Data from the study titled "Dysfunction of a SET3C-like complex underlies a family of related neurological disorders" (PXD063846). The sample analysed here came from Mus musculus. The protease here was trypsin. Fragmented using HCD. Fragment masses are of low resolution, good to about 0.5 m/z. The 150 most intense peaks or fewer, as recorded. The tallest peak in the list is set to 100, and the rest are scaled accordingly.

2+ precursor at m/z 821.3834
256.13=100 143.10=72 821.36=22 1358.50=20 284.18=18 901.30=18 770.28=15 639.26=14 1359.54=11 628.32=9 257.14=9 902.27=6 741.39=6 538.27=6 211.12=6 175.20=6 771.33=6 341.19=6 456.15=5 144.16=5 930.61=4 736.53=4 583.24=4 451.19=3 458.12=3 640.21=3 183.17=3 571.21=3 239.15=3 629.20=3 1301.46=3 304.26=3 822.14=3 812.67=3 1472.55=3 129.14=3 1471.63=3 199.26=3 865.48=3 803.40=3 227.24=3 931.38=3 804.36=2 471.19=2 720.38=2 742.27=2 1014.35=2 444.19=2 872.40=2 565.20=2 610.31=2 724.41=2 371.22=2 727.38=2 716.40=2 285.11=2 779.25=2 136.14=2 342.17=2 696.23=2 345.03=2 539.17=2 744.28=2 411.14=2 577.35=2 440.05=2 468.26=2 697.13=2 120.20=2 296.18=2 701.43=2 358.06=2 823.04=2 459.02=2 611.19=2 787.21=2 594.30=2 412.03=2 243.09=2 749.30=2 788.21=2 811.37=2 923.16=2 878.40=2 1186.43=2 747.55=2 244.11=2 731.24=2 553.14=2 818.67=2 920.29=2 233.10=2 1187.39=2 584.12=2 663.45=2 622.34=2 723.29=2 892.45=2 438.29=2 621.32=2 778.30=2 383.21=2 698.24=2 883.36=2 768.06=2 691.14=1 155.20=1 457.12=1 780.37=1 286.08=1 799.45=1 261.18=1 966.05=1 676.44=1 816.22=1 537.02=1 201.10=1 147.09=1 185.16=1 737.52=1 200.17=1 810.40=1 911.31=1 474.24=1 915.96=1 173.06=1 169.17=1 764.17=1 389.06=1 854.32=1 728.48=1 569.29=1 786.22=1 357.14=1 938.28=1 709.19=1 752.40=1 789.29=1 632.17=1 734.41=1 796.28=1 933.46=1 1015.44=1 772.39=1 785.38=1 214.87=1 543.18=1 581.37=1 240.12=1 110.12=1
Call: [Carbamidomethyl]-LLGDGDLMMTSFER (moderate)
Fragment annotation: 143.10 -> a1, 175.20 -> y1, 256.13 -> a2, 284.18 -> b2, 304.26 -> y2, 341.19 -> b3, 451.19 -> y3, 456.15 -> b4, 457.12 -> b4 iso1, 538.27 -> y4, 539.17 -> y4 iso1, 565.20 -> y9 2+, 610.31 -> b6-H2O, 628.32 -> b6, 629.20 -> b6 iso1, 639.26 -> y5, 640.21 -> y5 iso1, 736.53 -> y13 2+, 741.39 -> b7, 742.27 -> b7 iso1, 770.28 -> y6, 771.33 -> y6 iso1, 872.40 -> b8, 901.30 -> y7, 902.27 -> y7 iso1, 1014.35 -> y8, 1015.44 -> y8 iso1, 1301.46 -> y11, 1358.50 -> y12, 1359.54 -> y12 iso1, 1471.63 -> y13, 1472.55 -> y13 iso1